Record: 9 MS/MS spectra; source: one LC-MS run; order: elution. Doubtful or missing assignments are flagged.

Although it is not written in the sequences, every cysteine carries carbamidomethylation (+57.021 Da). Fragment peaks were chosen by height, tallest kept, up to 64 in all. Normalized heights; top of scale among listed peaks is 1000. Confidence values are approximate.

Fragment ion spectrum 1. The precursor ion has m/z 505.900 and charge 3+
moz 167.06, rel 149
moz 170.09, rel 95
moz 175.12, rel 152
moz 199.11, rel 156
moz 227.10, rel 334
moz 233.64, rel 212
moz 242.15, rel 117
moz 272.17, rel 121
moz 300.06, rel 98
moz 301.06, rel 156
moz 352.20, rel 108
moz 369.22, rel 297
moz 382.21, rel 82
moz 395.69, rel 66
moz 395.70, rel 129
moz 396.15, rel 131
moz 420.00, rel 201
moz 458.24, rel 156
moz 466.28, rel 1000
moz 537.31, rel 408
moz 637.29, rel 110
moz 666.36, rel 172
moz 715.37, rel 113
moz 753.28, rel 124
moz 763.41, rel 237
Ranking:
1) LQS(ph)SQEPEAPPPR 0.55
2) LQSS(ph)QEPEAPPPR 0.45
The fragments leave the site open.
From protein: Melanoma-associated antigen D2 (MAGED2, Q9UNF1)
Interpreted peaks, taking the likeliest candidate: y1 at 175.12; y2 at 272.17; y3 at 369.22; y4 at 466.28; y4(2+) at 233.64; y5 at 537.31; y6 at 666.36; y7 at 763.41; y7(2+) at 382.21; b2 at 242.15; b6 at 753.28; y3-NH3 at 352.20; int EP-CO at 199.11; int EP at 227.10

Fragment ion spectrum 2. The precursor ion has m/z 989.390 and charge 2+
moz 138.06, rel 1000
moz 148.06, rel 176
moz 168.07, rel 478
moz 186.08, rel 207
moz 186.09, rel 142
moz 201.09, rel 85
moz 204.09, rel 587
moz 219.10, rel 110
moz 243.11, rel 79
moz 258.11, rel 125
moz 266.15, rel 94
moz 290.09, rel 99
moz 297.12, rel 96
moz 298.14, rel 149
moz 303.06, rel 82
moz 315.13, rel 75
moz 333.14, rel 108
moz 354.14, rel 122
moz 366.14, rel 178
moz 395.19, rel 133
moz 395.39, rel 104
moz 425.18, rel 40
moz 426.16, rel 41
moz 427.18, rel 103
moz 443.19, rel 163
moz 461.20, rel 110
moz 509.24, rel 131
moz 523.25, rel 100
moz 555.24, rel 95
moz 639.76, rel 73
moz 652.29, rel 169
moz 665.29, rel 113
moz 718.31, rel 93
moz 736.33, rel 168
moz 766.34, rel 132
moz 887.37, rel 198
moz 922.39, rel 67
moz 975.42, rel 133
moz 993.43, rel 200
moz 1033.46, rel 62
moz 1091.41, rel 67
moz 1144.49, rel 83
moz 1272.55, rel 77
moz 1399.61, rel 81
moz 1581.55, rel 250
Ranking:
1) AADPPAENSS(ph)APEAEQGGAE 0.60
2) AADPPAENS(ph)SAPEAEQGGAE 0.40
The fragments leave the site open.
From protein: Y-box-binding protein 1 (YBX1, P67809)
Interpreted peaks, taking the likeliest candidate: y1 at 148.06; y2 at 219.10; y4 at 333.14; y5 at 461.20; y9 at 887.37; b3 at 258.11; b6 at 523.25; b7 at 652.29; b8 at 766.34; b11 at 1091.41; y2-H2O at 201.09; y4-H2O at 315.13; y5-H2O at 443.19; b10-H3PO4 at 922.39; b11-H3PO4 at 993.43; int GGA at 186.09; int QGG at 243.11; int PPA at 266.15; int PAE at 298.14; int PPAE at 395.19; int PEAE at 427.18; int PPAEN at 509.24; int PEAEQ at 555.24

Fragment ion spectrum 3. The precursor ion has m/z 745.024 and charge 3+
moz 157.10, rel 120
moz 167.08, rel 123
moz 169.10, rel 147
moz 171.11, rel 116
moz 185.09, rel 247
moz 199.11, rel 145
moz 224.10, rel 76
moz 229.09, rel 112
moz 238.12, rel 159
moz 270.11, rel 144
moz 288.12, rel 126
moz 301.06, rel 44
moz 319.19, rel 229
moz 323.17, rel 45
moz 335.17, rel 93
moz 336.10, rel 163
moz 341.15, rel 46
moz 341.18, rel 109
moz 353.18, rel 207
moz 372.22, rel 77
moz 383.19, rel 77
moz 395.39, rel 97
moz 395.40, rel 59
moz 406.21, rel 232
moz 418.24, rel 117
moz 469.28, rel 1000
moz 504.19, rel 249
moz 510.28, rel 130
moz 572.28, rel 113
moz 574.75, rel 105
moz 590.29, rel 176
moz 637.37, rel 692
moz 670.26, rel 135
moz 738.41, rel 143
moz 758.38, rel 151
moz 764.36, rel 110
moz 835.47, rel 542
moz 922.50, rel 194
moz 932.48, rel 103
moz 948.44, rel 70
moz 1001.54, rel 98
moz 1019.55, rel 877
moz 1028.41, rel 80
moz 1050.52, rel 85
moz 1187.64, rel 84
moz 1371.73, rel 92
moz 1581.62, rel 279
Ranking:
1) ESAAPAS(ph)PAPSPAPSPTPAPPQK 0.85
Explained intensity: 75%; Bonds covered: 10 of 22; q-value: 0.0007; From protein: MAP7 domain-containing protein 1 (MAP7D1, Q3KQU3)
Interpreted peaks: y3 at 372.22; y4 at 469.28; y6 at 637.37; y6(2+) at 319.19; y7 at 738.41; y8 at 835.47; y8(2+) at 418.24; y9 at 922.50; y10 at 1019.55; y10(2+) at 510.28; y12 at 1187.64; y14 at 1371.73; b3 at 288.12; y10-H2O at 1001.54; b3-H2O at 270.11; b4-H2O at 341.15; b9-H3PO4 at 764.36; b11-H3PO4 at 948.44; b11-H2O at 1028.41; int PS-CO at 157.10; int PS-H2O at 167.08; int AP at 169.10; int PT-CO at 171.11; int PS at 185.09; int PT at 199.11; int PPQ at 323.17; int PAS(ph) at 336.10; int PAPS at 353.18; int PSPT at 383.19; int PAS(ph)PA at 504.19

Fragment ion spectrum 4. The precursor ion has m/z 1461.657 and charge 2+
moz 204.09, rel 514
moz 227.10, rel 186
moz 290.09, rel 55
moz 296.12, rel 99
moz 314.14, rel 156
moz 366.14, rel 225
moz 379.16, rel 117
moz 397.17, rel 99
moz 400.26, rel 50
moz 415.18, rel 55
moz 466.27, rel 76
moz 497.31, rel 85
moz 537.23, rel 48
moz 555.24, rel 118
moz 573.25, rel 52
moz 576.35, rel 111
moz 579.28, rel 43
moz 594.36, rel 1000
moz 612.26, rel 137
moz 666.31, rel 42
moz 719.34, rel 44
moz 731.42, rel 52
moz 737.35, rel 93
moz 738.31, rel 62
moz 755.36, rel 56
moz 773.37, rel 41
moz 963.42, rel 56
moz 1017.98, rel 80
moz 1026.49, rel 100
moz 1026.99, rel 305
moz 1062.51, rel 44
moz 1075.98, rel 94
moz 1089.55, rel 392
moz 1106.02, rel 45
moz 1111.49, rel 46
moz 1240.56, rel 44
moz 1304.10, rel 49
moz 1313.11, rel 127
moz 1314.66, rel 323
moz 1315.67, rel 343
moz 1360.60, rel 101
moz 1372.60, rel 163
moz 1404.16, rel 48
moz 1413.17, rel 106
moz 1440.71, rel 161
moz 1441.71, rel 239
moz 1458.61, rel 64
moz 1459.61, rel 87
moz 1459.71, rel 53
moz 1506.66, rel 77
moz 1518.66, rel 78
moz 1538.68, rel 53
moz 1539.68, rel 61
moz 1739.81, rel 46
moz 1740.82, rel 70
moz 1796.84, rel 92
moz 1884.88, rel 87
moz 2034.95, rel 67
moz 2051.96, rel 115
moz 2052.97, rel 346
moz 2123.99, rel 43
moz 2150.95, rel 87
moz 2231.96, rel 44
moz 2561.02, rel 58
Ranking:
1) SLPESTSAPASGPSDGS(ph)PQPCTHPPGPVK 0.90
Explained intensity: 45%; Bonds covered: 8 of 28; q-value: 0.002; From protein: NF-kappa-B inhibitor epsilon (NFKBIE, O00221)
Interpreted peaks: y4 at 400.26; y5 at 497.31; y6 at 594.36; y7 at 731.42; y10 at 1089.55; y12 at 1314.66; y14 at 1538.68; b8 at 773.37; y14-H3PO4 at 1440.71; y17-H3PO4 at 1739.81; y18-H3PO4 at 1796.84; y21-H3PO4 at 2051.96; y21-H3PO4(2+) at 1026.49; b8-H2O at 755.36; int PES-H2O at 296.12; int PES at 314.14; int PEST at 415.18; int PESTSA at 573.25; y12 iso1 at 1315.67; y14-H3PO4 iso1 at 1441.71; y14 iso1 at 1539.68; y17-H3PO4 iso1 at 1740.82

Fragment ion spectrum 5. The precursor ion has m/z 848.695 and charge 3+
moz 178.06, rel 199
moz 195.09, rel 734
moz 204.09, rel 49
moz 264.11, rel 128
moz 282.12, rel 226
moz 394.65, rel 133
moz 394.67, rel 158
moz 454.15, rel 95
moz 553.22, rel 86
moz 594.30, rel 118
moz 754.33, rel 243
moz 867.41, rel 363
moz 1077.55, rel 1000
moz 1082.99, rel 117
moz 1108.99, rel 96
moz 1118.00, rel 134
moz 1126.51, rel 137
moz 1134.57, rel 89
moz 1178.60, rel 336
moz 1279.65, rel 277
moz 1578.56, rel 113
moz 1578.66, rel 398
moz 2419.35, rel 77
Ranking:
1) GHSTGYES(ph)DNHTTPILCGAQYR 0.70
2) GHST(ph)GYESDNHTTPILCGAQYR 0.15
The fragments leave the site open.
From protein: Isoform 2 of Wilms tumor protein (WT1, P19544-2)
Interpreted peaks, taking the likeliest candidate: y5 at 594.30; y6 at 754.33; y7 at 867.41; y9 at 1077.55; y10 at 1178.60; y11 at 1279.65; b2 at 195.09; b3 at 282.12; y19-H3PO4(2+) at 1082.99; y20-H3PO4(2+) at 1126.51; b3-H2O at 264.11

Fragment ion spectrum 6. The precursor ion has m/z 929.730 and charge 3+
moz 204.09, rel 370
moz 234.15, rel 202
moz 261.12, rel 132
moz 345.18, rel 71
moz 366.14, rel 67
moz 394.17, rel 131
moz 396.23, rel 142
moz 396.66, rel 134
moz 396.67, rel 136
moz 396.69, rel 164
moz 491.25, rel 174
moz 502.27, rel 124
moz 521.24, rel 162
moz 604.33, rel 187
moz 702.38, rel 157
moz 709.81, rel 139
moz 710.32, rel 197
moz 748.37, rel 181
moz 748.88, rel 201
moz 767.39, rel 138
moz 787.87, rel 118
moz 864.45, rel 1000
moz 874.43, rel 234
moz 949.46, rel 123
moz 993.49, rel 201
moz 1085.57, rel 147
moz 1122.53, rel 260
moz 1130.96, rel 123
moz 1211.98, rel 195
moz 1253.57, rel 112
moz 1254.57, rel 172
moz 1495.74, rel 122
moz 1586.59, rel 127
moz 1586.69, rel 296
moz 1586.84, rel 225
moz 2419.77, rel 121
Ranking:
1) LPQQDHTTTTDS(ph)EMEEPYLQESK 0.30
2) LPQQDHT(ph)TTTDSEMEEPYLQESK 0.15
3) LPQQDHTT(ph)TTDSEMEEPYLQESK 0.15
4) LPQQDHTTT(ph)TDSEMEEPYLQESK 0.15
The fragments leave the site open.
Interpreted peaks, taking the likeliest candidate: y2 at 234.15; y4 at 491.25; y5 at 604.33; y6 at 767.39; y7 at 864.45; y8 at 993.49; y9 at 1122.53; y10 at 1253.57; y3-H2O at 345.18; int PYLQ at 502.27; y10 iso1 at 1254.57

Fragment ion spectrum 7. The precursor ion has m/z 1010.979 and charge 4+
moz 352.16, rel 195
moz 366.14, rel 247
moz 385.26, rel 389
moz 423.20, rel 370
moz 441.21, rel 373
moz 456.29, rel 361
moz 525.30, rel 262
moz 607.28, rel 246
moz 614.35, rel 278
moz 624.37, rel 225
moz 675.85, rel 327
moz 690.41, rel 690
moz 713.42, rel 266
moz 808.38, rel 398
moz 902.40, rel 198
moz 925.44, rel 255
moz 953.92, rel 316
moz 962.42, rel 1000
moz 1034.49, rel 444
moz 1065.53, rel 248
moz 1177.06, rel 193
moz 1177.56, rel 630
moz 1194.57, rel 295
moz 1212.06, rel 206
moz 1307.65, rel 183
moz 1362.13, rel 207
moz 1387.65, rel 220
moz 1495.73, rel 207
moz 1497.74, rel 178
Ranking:
1) IVVGSSVAPGNTAPS(ph)PSSPTSPTSDATTSLEM(ox)NNPHAIPR 0.40
2) IVVGSSVAPGNTAPSPSS(ph)PTSPTSDATTSLEM(ox)NNPHAIPR 0.30
3) IVVGSSVAPGNTAPSPS(ph)SPTSPTSDATTSLEM(ox)NNPHAIPR 0.05
4) IVVGSSVAPGNT(ph)APSPSSPTSPTSDATTSLEM(ox)NNPHAIPR 0.05
The fragments leave the site open.
From protein: Protein numb homolog (NUMB, P49757)
Interpreted peaks, taking the likeliest candidate: y3 at 385.26; y4 at 456.29; y6 at 690.41; y9 at 1065.53; y10 at 1194.57; y11 at 1307.65; y13 at 1495.73; y19(2+) at 1034.49; y22(2+) at 1177.06; b8 at 713.42; y23-NH3(2+) at 1212.06; b6-H2O at 525.30; b7-H2O at 624.37; int PGNTA at 441.21

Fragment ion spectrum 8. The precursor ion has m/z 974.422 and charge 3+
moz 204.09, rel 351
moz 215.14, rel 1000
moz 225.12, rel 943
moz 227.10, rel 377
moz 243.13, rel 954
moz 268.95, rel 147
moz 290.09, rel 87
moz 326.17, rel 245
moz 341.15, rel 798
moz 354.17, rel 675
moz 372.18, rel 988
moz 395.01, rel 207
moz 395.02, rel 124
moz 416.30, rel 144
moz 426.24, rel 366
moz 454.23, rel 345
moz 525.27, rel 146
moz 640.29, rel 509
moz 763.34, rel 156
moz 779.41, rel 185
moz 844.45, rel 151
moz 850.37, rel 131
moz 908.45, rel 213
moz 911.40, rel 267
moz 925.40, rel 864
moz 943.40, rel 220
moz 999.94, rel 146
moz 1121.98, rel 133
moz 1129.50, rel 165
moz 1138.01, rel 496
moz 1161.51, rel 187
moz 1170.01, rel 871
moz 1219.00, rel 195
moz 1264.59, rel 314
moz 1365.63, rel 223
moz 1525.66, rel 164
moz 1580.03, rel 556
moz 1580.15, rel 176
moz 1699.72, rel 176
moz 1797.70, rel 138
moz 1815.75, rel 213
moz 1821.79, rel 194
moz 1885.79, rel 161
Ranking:
1) ELELPENIADSSCTGS(ph)TEESEM(ox)LKR 0.65
2) ELELPENIADSSCTGST(ph)EESEM(ox)LKR 0.30
3) ELELPENIADSSCT(ph)GSTEESEM(ox)LKR 0.05
The fragments leave the site open.
From protein: Mitogen-activated protein kinase kinase kinase 8 (MAP3K8, P41279)
Interpreted peaks, taking the likeliest candidate: y3 at 416.30; y6 at 779.41; y7 at 908.45; y15 at 1797.70; y21(2+) at 1219.00; b2 at 243.13; b3 at 372.18; y7-CH4SO at 844.45; y11-H3PO4 at 1264.59; y12-H3PO4 at 1365.63; y13-H3PO4 at 1525.66; y13-H3PO4(2+) at 763.34; y15-H3PO4 at 1699.72; y15-H3PO4(2+) at 850.37; y17-H3PO4 at 1885.79; y17-H3PO4(2+) at 943.40; y18-H3PO4(2+) at 999.94; y21-H3PO4(2+) at 1170.01; b2-H2O at 225.12; b3-H2O at 354.17; a2 at 215.14; int PE at 227.10; int PEN at 341.15; int LPEN at 454.23; int PENIA at 525.27; int PENIAD at 640.29

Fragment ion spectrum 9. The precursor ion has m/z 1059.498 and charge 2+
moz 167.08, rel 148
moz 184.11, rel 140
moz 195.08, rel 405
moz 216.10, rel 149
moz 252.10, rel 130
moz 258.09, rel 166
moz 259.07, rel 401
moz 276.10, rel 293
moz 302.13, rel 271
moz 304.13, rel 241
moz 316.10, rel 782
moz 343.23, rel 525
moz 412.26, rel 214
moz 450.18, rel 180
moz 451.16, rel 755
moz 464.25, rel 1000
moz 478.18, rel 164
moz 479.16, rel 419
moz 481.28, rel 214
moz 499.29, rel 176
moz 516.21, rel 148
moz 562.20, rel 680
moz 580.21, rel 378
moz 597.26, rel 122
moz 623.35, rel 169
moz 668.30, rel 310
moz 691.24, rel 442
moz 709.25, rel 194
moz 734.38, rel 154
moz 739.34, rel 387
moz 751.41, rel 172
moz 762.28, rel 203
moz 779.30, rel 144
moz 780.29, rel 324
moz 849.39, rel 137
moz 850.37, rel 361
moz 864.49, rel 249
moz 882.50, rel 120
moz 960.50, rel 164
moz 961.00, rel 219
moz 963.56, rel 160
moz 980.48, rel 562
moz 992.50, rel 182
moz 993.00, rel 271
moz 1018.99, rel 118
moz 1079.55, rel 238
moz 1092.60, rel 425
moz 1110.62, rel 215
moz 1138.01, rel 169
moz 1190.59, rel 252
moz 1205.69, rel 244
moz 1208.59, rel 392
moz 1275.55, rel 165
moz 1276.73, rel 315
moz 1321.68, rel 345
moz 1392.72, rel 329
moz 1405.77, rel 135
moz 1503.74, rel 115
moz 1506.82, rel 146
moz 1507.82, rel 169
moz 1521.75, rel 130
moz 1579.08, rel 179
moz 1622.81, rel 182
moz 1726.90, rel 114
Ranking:
1) QM(ox)GYTEAIEVIQAASS(ph)PVK 0.95
Explained intensity: 48%; Bonds covered: 11 of 18; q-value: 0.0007; From protein: Nuclear factor NF-kappa-B p105 subunit (NFKB1, P19838)
Interpreted peaks: y3 at 343.23; y5 at 597.26; y6 at 668.30; y7 at 739.34; y9 at 980.48; y10 at 1079.55; y11 at 1208.59; y12 at 1321.68; y13 at 1392.72; y15 at 1622.81; b2 at 276.10; y4-H3PO4 at 412.26; y5-H3PO4 at 499.29; y8-H2O at 849.39; y8-NH3 at 850.37; y9-H3PO4 at 882.50; y11-H3PO4 at 1110.62; y11-H2O at 1190.59; b2-H2O at 258.09; b2-NH3 at 259.07; b3-NH3 at 316.10; b4-H2O at 478.18; b4-NH3 at 479.16; b5-NH3 at 580.21; b6-NH3 at 709.25; b7-H2O at 779.30; b7-NH3 at 780.29; int TEA at 302.13

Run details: The sample comes from Homo sapiens. The sample: strain: U2OS; material: cells; genotype: stable HA-RelA expression; treatment: etoposide; dose: 50 µM; time: 120 min; medium: DMEM with 10% FBS; extract: anti-HA RelA immunoprecipitation, TiO2 phosphopeptide enrichment. Proteolysis was carried out with trypsin. The mass spectrometer used was Q Exactive HF, with HCD as the fragmentation method.